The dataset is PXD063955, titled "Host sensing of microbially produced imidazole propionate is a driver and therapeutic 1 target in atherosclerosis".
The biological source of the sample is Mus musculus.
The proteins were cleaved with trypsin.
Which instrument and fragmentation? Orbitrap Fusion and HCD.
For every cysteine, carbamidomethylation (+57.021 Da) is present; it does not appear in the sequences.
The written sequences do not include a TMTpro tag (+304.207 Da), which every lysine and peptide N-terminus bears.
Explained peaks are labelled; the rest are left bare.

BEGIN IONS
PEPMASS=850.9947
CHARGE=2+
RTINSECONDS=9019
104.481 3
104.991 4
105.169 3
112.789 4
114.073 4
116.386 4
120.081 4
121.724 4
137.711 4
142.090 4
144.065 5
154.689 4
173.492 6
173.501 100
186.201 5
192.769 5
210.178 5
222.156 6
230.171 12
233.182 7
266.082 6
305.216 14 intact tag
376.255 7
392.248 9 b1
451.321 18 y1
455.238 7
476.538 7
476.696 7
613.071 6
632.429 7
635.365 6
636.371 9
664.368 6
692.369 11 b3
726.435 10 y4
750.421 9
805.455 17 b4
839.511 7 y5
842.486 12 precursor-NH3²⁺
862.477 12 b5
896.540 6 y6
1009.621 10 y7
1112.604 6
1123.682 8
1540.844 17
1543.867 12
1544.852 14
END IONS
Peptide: SWNLGLSSTK, high, 99%
Modified residues: only the fixed ones; Elemental formula: C64[13C]14H127N15[15N]4O22; Calculated mass: 1699.9754 Da; Backbone bonds with an ion: 6 of 9; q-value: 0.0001; From protein: Cation-independent mannose-6-phosphate receptor (Igf2r, Q07113); Protein positions: 681-690